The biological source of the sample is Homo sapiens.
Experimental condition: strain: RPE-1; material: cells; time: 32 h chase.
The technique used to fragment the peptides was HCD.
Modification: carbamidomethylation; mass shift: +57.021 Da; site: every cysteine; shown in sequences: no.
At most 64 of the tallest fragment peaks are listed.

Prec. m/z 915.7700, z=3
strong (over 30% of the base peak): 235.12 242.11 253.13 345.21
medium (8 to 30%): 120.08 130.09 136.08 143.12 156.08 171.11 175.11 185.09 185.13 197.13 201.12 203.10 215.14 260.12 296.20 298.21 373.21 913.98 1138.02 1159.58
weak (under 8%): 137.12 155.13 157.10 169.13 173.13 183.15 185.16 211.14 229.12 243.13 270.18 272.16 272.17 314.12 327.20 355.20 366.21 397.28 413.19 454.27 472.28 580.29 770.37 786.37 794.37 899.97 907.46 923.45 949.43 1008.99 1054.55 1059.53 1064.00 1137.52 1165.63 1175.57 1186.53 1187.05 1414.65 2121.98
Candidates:
1) TTGIVM[Oxidation]DSGDGFTHTVPIYEGNALPH [very likely]
Mass error: +4.7 ppm
Share of listed intensity explained: 70%
Bonds covered: 9 of 25
Measured neutral mass: 2744.288 Da
Annotated peaks: 253.13 [y2], 235.12 [y2-H2O], 242.11 [b3-H2O], 345.21 [a4], 260.12 [b3], 156.08 [y1], 373.21 [b4], 203.10 [b2], 136.08 [Y immonium], 175.11 [a2], 143.12 [int. GI-CO], 185.13 [int. AL], 185.09 [b2-H2O], 120.08 [F immonium], 1138.02 [y21^2 isotope], 201.12 [int. TV], 197.13 [int. VP], 171.11 [int. GI], 1064.00 [y20^2], 1187.05 [y22^2], 355.20 [b4-H2O], 454.27 [b5-H2O], 173.13 [int. TV-CO], 183.15 [int. PI-CO], 472.28 [b5], 1137.52 [y21^2], 366.21 [y3], 270.18 [int. GIV], 923.45 [b18^2], 272.16 [int. TGI], 169.13 [int. VP-CO], 211.14 [int. PI]